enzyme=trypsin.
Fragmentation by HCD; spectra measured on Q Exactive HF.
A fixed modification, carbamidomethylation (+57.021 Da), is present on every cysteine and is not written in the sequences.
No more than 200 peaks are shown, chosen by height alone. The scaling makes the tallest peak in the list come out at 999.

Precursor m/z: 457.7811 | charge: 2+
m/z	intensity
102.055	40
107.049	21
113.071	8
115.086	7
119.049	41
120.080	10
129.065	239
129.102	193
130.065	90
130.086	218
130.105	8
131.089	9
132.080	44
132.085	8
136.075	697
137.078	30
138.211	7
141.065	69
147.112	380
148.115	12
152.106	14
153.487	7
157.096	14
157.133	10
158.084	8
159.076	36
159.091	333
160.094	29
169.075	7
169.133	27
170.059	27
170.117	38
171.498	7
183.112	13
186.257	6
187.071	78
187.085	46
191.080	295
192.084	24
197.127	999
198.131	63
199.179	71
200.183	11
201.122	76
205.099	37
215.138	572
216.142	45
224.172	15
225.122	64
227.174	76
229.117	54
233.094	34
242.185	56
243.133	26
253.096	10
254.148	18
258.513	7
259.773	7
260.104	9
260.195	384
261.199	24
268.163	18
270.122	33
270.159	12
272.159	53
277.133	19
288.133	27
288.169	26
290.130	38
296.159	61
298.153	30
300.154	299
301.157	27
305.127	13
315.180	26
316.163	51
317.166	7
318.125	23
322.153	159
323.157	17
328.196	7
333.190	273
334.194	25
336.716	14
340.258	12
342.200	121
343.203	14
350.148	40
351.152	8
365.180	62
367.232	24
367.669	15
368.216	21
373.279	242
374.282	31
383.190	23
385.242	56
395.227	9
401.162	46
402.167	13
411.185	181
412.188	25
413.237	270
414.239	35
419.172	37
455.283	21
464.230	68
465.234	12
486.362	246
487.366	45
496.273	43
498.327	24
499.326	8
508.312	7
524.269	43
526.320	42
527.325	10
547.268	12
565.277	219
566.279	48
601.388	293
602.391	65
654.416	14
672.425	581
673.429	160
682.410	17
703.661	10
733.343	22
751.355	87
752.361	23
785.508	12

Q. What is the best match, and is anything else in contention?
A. EIADILLK (high, 99%)

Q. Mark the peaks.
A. 672.43 -> y6+ | 215.14 -> a2+ | 260.20 -> y2+ | 147.11 -> y1+ | 300.15 -> int(IAD) | 601.39 -> y5+ | 413.24 -> int(IADI) | 486.36 -> y4+ | 373.28 -> y3+ | 130.09 -> y1-NH3+ | 129.10 -> y1-H2O+ | 411.19 -> b4-H2O+ | 673.43 -> y6+ isotope | 342.20 -> int(DIL) | 602.39 -> y5+ isotope | 225.12 -> b2-H2O+ | 296.16 -> b3-H2O+ | 242.19 -> y2-H2O+ | 216.14 -> a2+ isotope | 487.37 -> y4+ isotope | 524.27 -> b5-H2O+ | 102.06 -> a1+ | 414.24 -> int(IADI) isotope | 374.28 -> y3+ isotope | 301.16 -> int(IAD) isotope | 243.13 -> b2+ | 412.19 -> b4-H2O+ isotope | 261.20 -> y2+ isotope | 455.28 -> int(DILL) | 654.42 -> y6-H2O+ | 343.20 -> int(DIL) isotope | 336.72 -> y6++ | 148.12 -> y1+ isotope | 340.26 -> int(ILL) | 785.51 -> y7+ | 131.09 -> y1-NH3+ isotope | 130.11 -> y1-H2O+ isotope

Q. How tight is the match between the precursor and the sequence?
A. Compared with the calculated m/z (457.7815), the error amounts to -0.9 ppm.

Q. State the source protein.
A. Chaperone protein ClpC1, chloroplastic (CLPC1, Q9FI56, Arabidopsis thaliana), residues 824 to 831; it is shared, with other genes numbering 1.